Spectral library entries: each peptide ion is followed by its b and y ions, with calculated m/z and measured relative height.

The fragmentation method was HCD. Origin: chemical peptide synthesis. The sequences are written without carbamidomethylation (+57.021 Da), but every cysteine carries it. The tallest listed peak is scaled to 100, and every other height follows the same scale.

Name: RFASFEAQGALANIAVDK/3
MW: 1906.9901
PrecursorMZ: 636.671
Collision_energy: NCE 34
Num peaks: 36
147.11 12 y1
262.14 26 y2
304.18 2 b2
305.16 1 b5++
361.21 21 y3
369.68 13 b6++
375.21 7 b3
405.20 20 b7++
422.25 3 y8++
432.25 35 y4
462.25 20 b4
469.23 4 b8++
497.74 42 b9++
533.26 6 b10++
545.33 11 y5
550.31 1 y11++
589.80 2 b11++
609.31 42 b5
625.32 2 b12++
659.37 27 y6
730.41 56 y7
738.36 100 b6
738.88 2 b14++
809.39 38 b7
843.49 31 y8
881.45 1 b17++
914.53 10 y9
937.45 9 b8
971.55 36 y10
994.47 13 b9
1065.51 19 b10
1099.61 3 y11
1170.65 1 y12
1178.60 1 b11
1249.63 1 b12
1363.68 1 b13

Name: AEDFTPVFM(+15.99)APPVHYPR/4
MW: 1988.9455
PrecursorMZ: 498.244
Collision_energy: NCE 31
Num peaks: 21
175.12 12 y1
201.09 17 b2
272.17 11 y2
286.65 11 y4++
289.16 4 y7+++
316.11 5 b3
384.71 14 y6++
410.87 5 y10+++
433.24 100 y7++
435.24 9 y3
468.76 22 y8++
476.25 5 y12+++
542.27 14 y9++
572.29 17 y4
615.81 26 y10++
665.34 6 y11++
671.36 5 y5
713.87 5 y12++
768.42 38 y6
865.47 45 y7
936.51 11 y8

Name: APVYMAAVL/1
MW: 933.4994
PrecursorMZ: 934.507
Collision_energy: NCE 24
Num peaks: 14
169.10 1 b2
231.17 1 y2
268.17 2 b3
302.21 1 y3
373.24 1 y4
431.23 9 b4
504.29 3 y5
562.27 29 b5
633.31 47 b6
667.35 4 y6
704.34 82 b7
766.42 1 y7
803.41 100 b8
863.47 1 y8

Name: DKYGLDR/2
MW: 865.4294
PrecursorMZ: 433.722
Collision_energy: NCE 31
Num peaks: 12
175.12 20 y1
244.13 12 b2
290.15 2 y2
312.16 1 y5++
376.21 9 y6++
403.23 3 y3
407.19 9 b3
460.25 54 y4
464.21 1 b4
577.30 1 b5
623.31 100 y5
751.41 1 y6

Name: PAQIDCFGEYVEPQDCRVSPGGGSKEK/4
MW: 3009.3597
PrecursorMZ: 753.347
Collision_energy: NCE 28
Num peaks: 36
147.11 1 y1
169.10 2 b2
276.16 1 y2
297.16 6 b3
380.20 5 y8++
404.25 1 y3
410.24 6 b4
423.72 1 y9++
525.27 7 b5
534.59 31 y15+++
551.30 1 y11++
577.61 1 y16+++
605.33 1 y6
610.63 1 y17+++
631.32 6 y12++
662.35 2 y7
664.99 2 y18+++
685.30 8 b6
688.83 4 y13++
752.86 3 y14++
759.40 7 y8
801.39 100 y15++
832.37 6 b7
846.43 2 y9
865.91 37 y16++
889.39 5 b8
915.44 26 y17++
955.43 1 b26+++
996.98 11 y18++
1018.43 28 b9
1061.50 2 y19++
1090.01 4 y20++
1181.49 14 b10
1261.63 1 y12
1280.56 3 b11
1409.60 2 b12

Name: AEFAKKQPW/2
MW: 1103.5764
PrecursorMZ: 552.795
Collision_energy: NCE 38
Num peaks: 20
201.09 49 b2
205.10 26 y1
302.15 100 y2
343.70 3 y5++
348.16 22 b3
379.22 6 y6++
402.22 1 b7++
419.19 7 b4
430.21 3 y3
450.75 2 b8++
452.76 19 y7++
517.28 3 y8++
547.29 1 b5
558.30 7 y4
675.38 4 b6
686.40 9 y5
757.44 8 y6
803.44 10 b7
900.49 1 b8
904.50 4 y7

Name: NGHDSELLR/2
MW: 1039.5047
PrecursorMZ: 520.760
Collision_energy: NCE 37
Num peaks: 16
172.07 3 b2
175.12 29 y1
288.20 6 y2
309.13 9 b3
401.29 14 y3
424.16 4 b4
435.23 51 y7++
463.74 12 y8++
511.19 1 b5
530.33 8 y4
617.36 57 y5
640.23 3 b6
732.39 100 y6
753.32 2 b7
869.45 8 y7
926.47 2 y8

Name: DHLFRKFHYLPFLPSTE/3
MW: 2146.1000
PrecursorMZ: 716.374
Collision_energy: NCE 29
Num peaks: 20
148.06 31 y1
249.11 28 y2
253.09 7 b2
336.14 5 y3
366.18 4 b3
399.22 1 b6++
433.19 47 y4
541.29 1 b8++
546.28 3 y5
622.82 3 b9++
679.36 24 b10++
727.89 2 b11++
790.40 2 y7
801.42 40 b12++
857.96 100 b13++
944.51 1 b7
950.01 9 b15++
1000.53 5 b16++
1081.57 2 b8
1357.72 3 b10

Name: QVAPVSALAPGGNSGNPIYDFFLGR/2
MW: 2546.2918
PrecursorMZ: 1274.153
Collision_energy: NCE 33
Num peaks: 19
175.12 8 y1
232.14 9 y2
299.17 17 b3
345.22 8 y3
396.22 9 b4
492.29 7 y4
639.36 39 y5
653.36 9 b7
754.39 14 y6
766.45 9 b8
837.48 14 b9
855.92 12 y16++
917.45 10 y7
1127.59 23 y9
1298.65 9 y11
1385.68 6 y12
1613.77 10 y15
1710.82 100 y16
1781.86 20 y17

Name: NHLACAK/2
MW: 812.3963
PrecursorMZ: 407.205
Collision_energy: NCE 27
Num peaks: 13
147.11 22 y1
218.15 13 y2
252.11 75 b2
334.15 1 b6++
350.18 64 y6++
365.19 16 b3
378.18 20 y3
436.23 8 b4
449.22 56 y4
562.30 100 y5
596.26 6 b5
667.30 5 b6
699.36 4 y6

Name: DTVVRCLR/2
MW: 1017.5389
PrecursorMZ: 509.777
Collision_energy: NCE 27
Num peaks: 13
175.12 10 y1
217.08 6 b2
288.20 2 y2
316.15 4 b3
352.21 1 y5++
401.74 3 y6++
415.22 1 b4
448.23 5 y3
452.26 100 y7++
571.32 1 b5
604.33 1 y4
731.35 2 b6
844.43 7 b7

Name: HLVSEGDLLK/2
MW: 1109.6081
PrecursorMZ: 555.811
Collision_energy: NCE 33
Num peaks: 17
147.11 77 y1
251.15 98 b2
260.20 21 y2
312.16 44 b6++
350.22 15 b3
373.28 18 y3
426.22 18 b8++
437.25 4 b4
545.33 10 y5
566.29 5 b5
674.37 7 y6
738.34 42 b7
761.40 37 y7
851.43 35 b8
860.47 100 y8
964.51 9 b9
973.56 37 y9

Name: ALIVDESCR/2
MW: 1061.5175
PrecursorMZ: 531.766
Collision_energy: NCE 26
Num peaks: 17
175.12 2 y1
185.13 48 b2
298.21 34 b3
333.63 1 y5++
335.15 2 y2
383.16 2 y6++
397.28 5 b4
422.18 8 y3
439.71 16 y7++
496.25 2 y8++
512.31 1 b5
551.22 16 y4
641.35 1 b6
666.25 80 y5
765.32 100 y6
878.40 48 y7
991.49 1 y8

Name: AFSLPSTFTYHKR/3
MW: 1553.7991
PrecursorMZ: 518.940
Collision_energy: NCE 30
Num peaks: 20
175.12 8 y1
219.11 15 b2
303.21 2 y2
306.14 8 b3
352.70 1 y5++
419.23 1 b4
426.23 1 y6++
440.27 3 y3
476.75 6 y7++
520.27 7 y8++
568.80 100 y9++
603.34 5 y4
625.34 6 y10++
668.85 14 y11++
704.38 8 y5
742.39 1 y12++
851.45 7 y6
952.50 6 y7
1039.53 8 y8
1136.58 10 y9